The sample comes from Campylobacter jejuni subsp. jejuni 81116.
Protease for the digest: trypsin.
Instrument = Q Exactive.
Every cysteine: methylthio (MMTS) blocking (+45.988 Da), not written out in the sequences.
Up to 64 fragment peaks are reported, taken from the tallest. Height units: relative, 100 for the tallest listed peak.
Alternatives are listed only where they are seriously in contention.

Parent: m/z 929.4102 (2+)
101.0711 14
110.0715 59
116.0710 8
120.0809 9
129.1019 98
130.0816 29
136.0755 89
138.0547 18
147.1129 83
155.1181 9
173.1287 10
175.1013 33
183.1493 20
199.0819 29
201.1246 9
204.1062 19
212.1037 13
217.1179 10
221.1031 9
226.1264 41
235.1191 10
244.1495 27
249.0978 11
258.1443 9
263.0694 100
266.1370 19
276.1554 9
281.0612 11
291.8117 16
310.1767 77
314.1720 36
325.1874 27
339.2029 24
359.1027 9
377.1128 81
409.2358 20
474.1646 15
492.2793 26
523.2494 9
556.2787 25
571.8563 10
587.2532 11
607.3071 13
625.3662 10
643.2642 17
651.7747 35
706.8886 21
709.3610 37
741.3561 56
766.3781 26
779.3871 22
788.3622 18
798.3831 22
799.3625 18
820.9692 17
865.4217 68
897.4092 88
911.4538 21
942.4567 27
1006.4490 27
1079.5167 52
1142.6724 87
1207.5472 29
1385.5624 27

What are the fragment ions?
147.1129 y1+
310.1767 y2+
556.2787 y4+
1006.4490 y8+
741.3561 y12++
798.3831 y13++
263.0694 b2+
377.1128 b3+
474.1646 b4+
587.2532 b5+
651.7747 b11++
129.1019 y1-H2O+
492.2793 y4-CH4SO+
607.3071 y5-CH4SO+
942.4567 y8-CH4SO+
1079.5167 y9-CH4SO+
709.3610 y12-CH4SO++
766.3781 y13-CH4SO++
359.1027 b3-H2O+
523.2494 b5-CH4SO+
643.2642 b11-NH3++
897.4092 precursor-CH4SO++
325.1874 internal NPL
339.2029 internal PLQ
101.0711 imm. Q
110.0715 imm. H
136.0755 imm. Y

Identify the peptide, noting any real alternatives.
M(ox)DNPLQHYTADM(ox)VYK - high

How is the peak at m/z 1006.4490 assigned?
The ion y8+ accounts for m/z 1006.4490: the last 8 residues (YTADMVYK), charge 1+.

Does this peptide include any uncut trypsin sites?
No, none.